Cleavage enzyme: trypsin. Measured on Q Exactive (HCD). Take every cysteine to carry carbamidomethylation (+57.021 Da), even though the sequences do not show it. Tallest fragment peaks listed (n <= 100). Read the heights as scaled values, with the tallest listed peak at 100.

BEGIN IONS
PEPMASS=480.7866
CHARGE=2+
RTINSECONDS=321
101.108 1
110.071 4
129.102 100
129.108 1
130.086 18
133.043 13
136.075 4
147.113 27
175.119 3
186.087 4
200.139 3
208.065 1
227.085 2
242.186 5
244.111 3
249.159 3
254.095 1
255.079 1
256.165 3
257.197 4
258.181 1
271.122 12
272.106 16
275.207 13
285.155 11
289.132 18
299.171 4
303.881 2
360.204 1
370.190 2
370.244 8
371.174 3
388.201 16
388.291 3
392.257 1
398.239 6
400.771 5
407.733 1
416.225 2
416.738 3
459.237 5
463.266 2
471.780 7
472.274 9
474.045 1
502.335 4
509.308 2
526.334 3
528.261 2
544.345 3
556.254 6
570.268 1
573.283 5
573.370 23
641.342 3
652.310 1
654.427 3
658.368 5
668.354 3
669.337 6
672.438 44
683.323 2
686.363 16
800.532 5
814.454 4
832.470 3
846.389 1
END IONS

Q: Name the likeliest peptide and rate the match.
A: CKVANIKK
Confidence in the match: 99%

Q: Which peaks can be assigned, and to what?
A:
| m/z | ion |
|---|---|
| 147.113 | y1+ |
| 275.207 | y2+ |
| 388.291 | y3+ |
| 502.335 | y4+ |
| 573.370 | y5+ |
| 672.438 | y6+ |
| 800.532 | y7+ |
| 400.771 | y7++ |
| 289.132 | b2+ |
| 388.201 | b3+ |
| 459.237 | b4+ |
| 573.283 | b5+ |
| 686.363 | b6+ |
| 814.454 | b7+ |
| 407.733 | b7++ |
| 129.102 | y1-H2O+ |
| 130.086 | y1-NH3+ |
| 257.197 | y2-H2O+ |
| 258.181 | y2-NH3+ |
| 392.257 | y7-NH3++ |
| 271.122 | b2-H2O+ |
| 272.106 | b2-NH3+ |
| 370.190 | b3-H2O+ |
| 371.174 | b3-NH3+ |
| 556.254 | b5-NH3+ |
| 668.354 | b6-H2O+ |
| 669.337 | b6-NH3+ |
| 133.043 | a1+ |
| 360.204 | a3+ |
| 658.368 | a6+ |
| 471.780 | parent-H2O++ |
| 472.274 | parent-NH3++ |
| 186.087 | internal AN |
| 242.186 | internal IK |
| 285.155 | internal VAN |
| 299.171 | internal ANI |
| 398.239 | internal VANI |
| 101.108 | imm(K) |

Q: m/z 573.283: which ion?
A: m/z 573.283 represents b5+, namely the first 5 residues (CKVAN), charge 1+.

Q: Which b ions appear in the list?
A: b2, b3, b4, b5, b6 and b7.

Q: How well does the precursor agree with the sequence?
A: m/z (calc) = 480.7866; error = 0.0 ppm.

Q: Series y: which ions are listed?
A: y1, y2, y3, y4, y5, y6 and y7.